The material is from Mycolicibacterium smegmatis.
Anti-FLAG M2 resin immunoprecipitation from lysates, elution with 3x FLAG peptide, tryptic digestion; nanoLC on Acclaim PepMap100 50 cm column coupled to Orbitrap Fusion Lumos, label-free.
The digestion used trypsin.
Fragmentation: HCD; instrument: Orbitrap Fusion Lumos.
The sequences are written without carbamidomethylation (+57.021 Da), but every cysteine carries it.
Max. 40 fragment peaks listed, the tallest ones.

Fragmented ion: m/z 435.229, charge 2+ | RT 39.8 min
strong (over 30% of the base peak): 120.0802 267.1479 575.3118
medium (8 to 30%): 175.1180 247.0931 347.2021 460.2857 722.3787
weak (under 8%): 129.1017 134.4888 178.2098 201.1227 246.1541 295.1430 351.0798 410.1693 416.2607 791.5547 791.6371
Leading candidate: FFDITAR - very strong, 99%
Explained intensity: 88%
Backbone bonds with an ion: 6 of 6
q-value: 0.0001
From protein: Xanthine/uracil/vitamin C permease (MSMEI_0549, I7F607)
Residues: 7-13
Taxon: Mycolicibacterium smegmatis
Precursor neutral mass: 868.443 Da
Peak labels: 120.08 (immonium F), 175.12 (y1), 246.15 (y2), 267.15 (a2), 295.14 (b2), 347.20 (y3), 410.17 (b3), 460.29 (y4), 575.31 (y5), 722.38 (y6)